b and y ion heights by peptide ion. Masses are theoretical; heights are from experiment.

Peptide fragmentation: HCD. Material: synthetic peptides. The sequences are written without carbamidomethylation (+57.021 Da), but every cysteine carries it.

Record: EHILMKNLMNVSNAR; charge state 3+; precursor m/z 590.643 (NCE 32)
175.119	13	y1
246.156	3	y2
267.109	72	b2
360.199	6	y3
380.193	34	b3
396.195	2	y7++
433.731	3	b7++
447.231	64	y4
490.273	4	b8++
493.277	11	b4
546.299	39	y5
555.794	4	b9++
573.806	22	y10++
612.815	2	b10++
624.317	8	b5
639.326	21	y11++
660.342	100	y6
662.349	2	b11++
695.868	23	y12++
752.412	35	b6
791.383	56	y7
904.467	22	y8
979.539	3	b8
1018.510	27	y9
1146.605	5	y10
1277.645	3	y11

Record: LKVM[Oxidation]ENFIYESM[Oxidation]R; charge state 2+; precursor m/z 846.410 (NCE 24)
242.186	93	b2
341.255	45	b3
409.186	52	y3
488.290	28	b4
538.229	46	y4
617.333	13	b5
701.292	100	y5
725.821	52	y11++
789.868	75	y12++
961.445	29	y7
991.528	41	b8
1075.488	52	y8
1154.591	17	b9
1204.530	43	y9
1283.634	14	b10
1351.566	54	y10
1450.634	68	y11

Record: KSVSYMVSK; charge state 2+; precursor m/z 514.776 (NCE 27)
147.113	14	y1
216.134	14	b2
234.145	27	y2
315.203	4	b3
333.213	8	y3
402.235	2	b4
464.254	5	y4
565.298	4	b5
627.317	7	y5
696.339	9	b6
714.349	29	y6
795.407	15	b7
813.417	33	y7
882.439	14	b8
900.450	100	y8

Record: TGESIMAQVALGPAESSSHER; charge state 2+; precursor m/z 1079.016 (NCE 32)
159.076	5	b2
175.119	6	y1
288.119	10	b3
304.162	4	y2
375.151	11	b4
441.220	5	y3
488.235	8	b5
528.253	4	y4
615.284	4	y5
619.276	4	b6
690.313	6	b7
702.317	16	y6
818.371	8	b8
831.359	5	y7
835.402	2	y16++
902.396	2	y8
917.440	9	b9
988.477	7	b10
999.449	42	y9
1056.470	100	y10
1101.561	2	b11
1169.555	42	y11
1240.592	77	y12
1339.660	32	y13
1467.719	23	y14
1538.756	23	y15
1669.796	14	y16

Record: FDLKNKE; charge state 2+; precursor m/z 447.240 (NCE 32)
148.060	100	y1
263.103	75	b2
276.155	41	y2
316.192	49	y5++
373.706	28	y6++
390.198	61	y3
518.293	74	y4
631.377	76	y5
746.404	77	y6

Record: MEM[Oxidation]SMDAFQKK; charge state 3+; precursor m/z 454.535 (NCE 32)
147.113	46	y1
261.090	49	b2
275.208	60	y2
275.671	17	y4++
311.190	36	y5++
368.703	5	y6++
403.266	35	y3
408.126	17	b3
434.223	6	y7++
477.739	28	y8++
495.158	28	b4
550.335	75	y4
551.257	27	y9++
615.778	22	y10++
621.372	75	y5
736.399	100	y6
741.225	7	b6
867.439	29	y7
954.471	59	y8

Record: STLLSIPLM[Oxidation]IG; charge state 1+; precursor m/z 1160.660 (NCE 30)
189.087	2	b2
302.171	12	b3
336.159	38	y3
415.255	7	b4
449.243	8	y4
502.287	9	b5
546.296	100	y5
615.371	2	b6
659.380	7	y6

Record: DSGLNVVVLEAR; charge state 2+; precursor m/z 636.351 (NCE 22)
175.119	4	y1
203.066	4	b2
246.156	13	y2
260.088	13	b3
373.172	26	b4
375.199	18	y3
450.269	2	y8++
487.215	18	b5
488.283	29	y4
506.811	5	y9++
535.322	5	y10++
578.838	3	y11++
586.283	42	b6
587.351	47	y5
685.352	17	b7
686.420	100	y6
784.420	11	b8
785.488	29	y7
897.504	4	b9
899.531	59	y8
1012.615	3	y9
1026.547	3	b10
1069.636	6	y10

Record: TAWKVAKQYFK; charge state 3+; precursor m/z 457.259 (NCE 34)
147.113	67	y1
173.092	70	b2
294.181	40	y2
357.203	10	y5++
442.255	14	y7++
457.245	82	y3
506.303	61	y8++
585.303	39	y4
599.343	57	y9++
634.861	24	y10++
713.398	26	y5
784.435	82	y6
883.504	100	y7
1011.599	30	y8

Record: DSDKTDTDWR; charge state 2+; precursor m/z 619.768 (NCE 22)
175.119	2	y1
203.066	1	b2
361.198	100	y2
446.188	4	b4
461.225	10	y7++
476.225	1	y3
518.738	8	y8++
547.236	3	b5
562.254	22	y9++
577.273	7	y4
662.263	7	b6
692.300	7	y5
763.310	2	b7
793.348	18	y6
878.337	62	b8
921.442	2	y7
1036.469	2	y8

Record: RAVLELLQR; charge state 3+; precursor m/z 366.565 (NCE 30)
175.119	40	y1
208.634	7	y3++
228.146	11	b2
265.176	3	y4++
303.178	62	y2
327.214	76	b3
416.262	94	y3
440.298	71	b4
529.346	60	y4
569.341	100	b5
658.388	24	y5
682.425	18	b6
771.472	2	y6

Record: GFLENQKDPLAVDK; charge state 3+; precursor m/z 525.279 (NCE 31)
147.113	17	y1
205.097	28	b2
262.140	26	y2
318.181	5	b3
321.695	9	y6++
361.208	12	y3
432.245	19	y4
443.256	2	y8++
507.285	2	y9++
515.254	1	b9++
545.329	4	y5
564.306	25	y10++
628.828	39	y11++
642.382	38	y6
685.370	100	y12++
757.409	12	y7
758.904	1	y13++
885.504	8	y8
932.447	3	b8
1013.563	2	y9
1127.605	2	y10

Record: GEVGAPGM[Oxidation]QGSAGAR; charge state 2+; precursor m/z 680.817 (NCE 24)
175.119	1	y1
187.071	6	b2
286.140	8	b3
303.178	3	y3
343.161	5	b4
414.198	32	b5
474.222	82	y10++
509.740	10	y11++
518.268	3	y6
538.251	14	y12++
587.785	21	y13++
646.327	5	y7
715.308	2	b8
793.362	2	y8
850.384	4	y9
947.436	100	y10
1018.473	4	y11
1075.495	10	y12
1174.563	1	y13